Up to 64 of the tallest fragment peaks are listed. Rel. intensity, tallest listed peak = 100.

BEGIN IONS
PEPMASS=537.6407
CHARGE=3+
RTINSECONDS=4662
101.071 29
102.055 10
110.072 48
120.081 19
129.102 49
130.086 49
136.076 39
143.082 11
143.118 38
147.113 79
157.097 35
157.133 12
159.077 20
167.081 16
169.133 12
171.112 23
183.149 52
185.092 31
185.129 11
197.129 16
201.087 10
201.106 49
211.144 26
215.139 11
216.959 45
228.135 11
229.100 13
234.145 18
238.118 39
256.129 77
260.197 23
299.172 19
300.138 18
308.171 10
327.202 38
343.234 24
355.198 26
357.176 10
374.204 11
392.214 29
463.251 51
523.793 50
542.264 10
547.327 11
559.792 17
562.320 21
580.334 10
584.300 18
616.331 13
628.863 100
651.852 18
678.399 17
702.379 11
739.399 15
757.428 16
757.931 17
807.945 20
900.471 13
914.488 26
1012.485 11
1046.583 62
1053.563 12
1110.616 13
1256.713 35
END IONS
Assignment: PSAVPLPVRMGYPVK - 0.99
PTMs: none
Elemental formula: C75H123N19O18S
Share of listed intensity explained: 60%
Bonds covered: 8 of 14
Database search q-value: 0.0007
Protein match: Small ribosomal subunit protein mS35 (Mrps35, Q8BJZ4)
Protein positions: 75-89
Organism: Mus musculus
Peak labels: y1 +K = 147.113, y3 +PV = 343.234, y9 = 1046.583, y9^2 = 523.793, y10^2 +L = 580.334, y11 +P = 1256.713, y11^2 = 628.863, y12^2 +V = 678.399, y14^2 +SA = 757.428, b2 +PS = 185.092, b3 +A = 256.129, b4 +V = 355.198, y1-H2O = 129.102, y1-NH3 = 130.086, b2-H2O = 167.081, b3-H2O = 238.118, b6-H2O = 547.327, a2 = 157.097, a3 = 228.135, a4 = 327.202, int(AV-CO) = 143.118, int(SA) = 159.077, int(VP-CO) = 169.133, int(AV) = 171.112, int(PL-CO) = 183.149, int(VP) = 197.129, int(PL) = 211.144, immonium Y = 136.076, y14^2 isotope = 757.931

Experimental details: Sample: Mus musculus. Experimental condition: strain: C57BL/10J; extract: SDS lysate, MED FASP LysC and trypsin digest. Protease for the digest: trypsin. The measurements used Q Exactive HF as the mass spectrometer and HCD for fragmentation.